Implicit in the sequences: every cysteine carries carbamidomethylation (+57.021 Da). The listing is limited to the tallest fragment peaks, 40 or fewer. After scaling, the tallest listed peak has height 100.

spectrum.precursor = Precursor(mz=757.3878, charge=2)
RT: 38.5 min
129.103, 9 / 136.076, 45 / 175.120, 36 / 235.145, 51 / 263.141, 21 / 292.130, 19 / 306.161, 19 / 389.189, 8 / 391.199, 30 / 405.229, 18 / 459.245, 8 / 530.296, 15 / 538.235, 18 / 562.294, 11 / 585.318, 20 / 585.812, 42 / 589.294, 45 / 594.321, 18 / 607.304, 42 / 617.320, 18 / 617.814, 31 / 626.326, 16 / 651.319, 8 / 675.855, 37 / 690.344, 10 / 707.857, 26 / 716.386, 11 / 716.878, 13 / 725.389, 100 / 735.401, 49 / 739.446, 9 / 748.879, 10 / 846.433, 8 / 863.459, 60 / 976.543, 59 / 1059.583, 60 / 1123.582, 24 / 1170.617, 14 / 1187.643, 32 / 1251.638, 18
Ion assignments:
725.389  precursor-CH4SO^2
1059.583  y8-CH4SO
863.459  y6
976.543  y7
235.145  a2
735.401  y5
589.294  y4-H2O
136.076  immonium Y
607.304  y4
675.855  y10-CH4SO^2
175.120  y1
1187.643  y9-CH4SO
617.814  y9-NH3^2
391.199  b3
707.857  y10^2
1123.582  y8
263.141  b2
292.130  YQ internal
1251.638  y9
594.321  y9-CH4SO^2
538.235  b4
626.326  y9^2
530.296  y8-CH4SO^2
562.294  y8^2
748.879  precursor-NH3^2
389.189  QM[+15.9949]L internal
846.433  y6-NH3
651.319  b5
Best match: VYQM[+15.9949]LQKWVM[+15.9949]R (more likely than not, 70%) / VYQM[+15.9949]LQKW[+15.9949]VMR (less likely, 25%)
These differ only in where the modification sits.
Species: Homo sapiens

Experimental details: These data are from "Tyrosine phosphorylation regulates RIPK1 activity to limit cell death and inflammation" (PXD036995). Sample source (organism): Homo sapiens. The digesting enzyme was trypsin. For these measurements the instrument was Orbitrap Fusion and fragmentation was done by HCD.